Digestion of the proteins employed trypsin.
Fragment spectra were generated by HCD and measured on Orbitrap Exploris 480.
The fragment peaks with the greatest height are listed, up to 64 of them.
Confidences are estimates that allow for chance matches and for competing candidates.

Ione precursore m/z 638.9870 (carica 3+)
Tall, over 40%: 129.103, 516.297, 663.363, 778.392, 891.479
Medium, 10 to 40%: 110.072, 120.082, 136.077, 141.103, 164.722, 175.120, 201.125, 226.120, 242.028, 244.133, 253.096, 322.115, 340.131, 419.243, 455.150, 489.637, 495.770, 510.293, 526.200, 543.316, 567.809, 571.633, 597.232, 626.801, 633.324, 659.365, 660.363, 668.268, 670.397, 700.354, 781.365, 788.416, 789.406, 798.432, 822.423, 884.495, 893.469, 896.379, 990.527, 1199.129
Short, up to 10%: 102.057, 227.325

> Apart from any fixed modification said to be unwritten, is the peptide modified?
The answer is no.

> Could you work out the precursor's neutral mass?
The expression (m/z − 1.00728) × 3 evaluates to 1913.939 Da.

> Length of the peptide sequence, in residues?
It contains 17 residues.

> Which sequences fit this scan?
SDHDAAALDKLDFPPFR, secure

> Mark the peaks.
imm. H (110.072), imm. F (120.082), y1 (175.120), int. DK (244.133), int. DH (253.096), b3-H2O (322.115), b3 (340.131), y3 (419.243), b4 (455.150), y8 2+ (510.293), y4 (516.297), b5 (526.200), y9 2+ (567.809), y15 3+ (571.633), b6 (597.232), b12 2+ (626.801), y5 (663.363), b7 (668.268), y6 (778.392), b8 (781.365), y14 2+ (788.416), y7 (891.479), b9 (896.379)